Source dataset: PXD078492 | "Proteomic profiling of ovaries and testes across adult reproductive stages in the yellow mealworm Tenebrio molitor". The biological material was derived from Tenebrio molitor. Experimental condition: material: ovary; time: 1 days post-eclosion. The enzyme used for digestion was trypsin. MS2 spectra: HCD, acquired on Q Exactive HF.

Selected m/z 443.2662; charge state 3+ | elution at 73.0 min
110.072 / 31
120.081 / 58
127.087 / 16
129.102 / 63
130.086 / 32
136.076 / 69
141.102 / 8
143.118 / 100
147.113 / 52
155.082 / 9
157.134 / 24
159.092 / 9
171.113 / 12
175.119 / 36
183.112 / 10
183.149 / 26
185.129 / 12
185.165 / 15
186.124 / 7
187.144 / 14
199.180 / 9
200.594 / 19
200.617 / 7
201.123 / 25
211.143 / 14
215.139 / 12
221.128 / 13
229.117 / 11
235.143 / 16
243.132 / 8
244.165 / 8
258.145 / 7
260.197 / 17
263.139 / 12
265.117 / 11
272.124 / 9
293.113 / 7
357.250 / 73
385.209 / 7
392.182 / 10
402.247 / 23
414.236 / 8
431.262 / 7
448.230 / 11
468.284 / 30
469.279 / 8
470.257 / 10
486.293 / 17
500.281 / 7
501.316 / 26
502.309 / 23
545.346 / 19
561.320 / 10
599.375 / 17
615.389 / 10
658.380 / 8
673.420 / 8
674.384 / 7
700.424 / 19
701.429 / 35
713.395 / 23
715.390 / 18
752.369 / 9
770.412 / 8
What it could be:
1. [Carbamidomethyl]-IKDLTTLEPLK	very likely
Modifications: carbamidomethylation on the N-terminus
Precursor error: +0.7 ppm
Bond coverage: 8 of 10
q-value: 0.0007
Taxon: Tenebrio molitor
Observed mass: 1326.777 Da
Peak labels: [(129.102, "y1-H2O+"), (130.086, "y1-NH3+"), (141.102, "b2-H2O++"), (143.118, "a1+"), (147.113, "y1+"), (171.113, "b1+"), (260.197, "y2+"), (357.250, "y3+"), (414.236, "b3+"), (468.284, "y4-H2O+"), (486.293, "y4+"), (599.375, "y5+"), (700.424, "y6+")]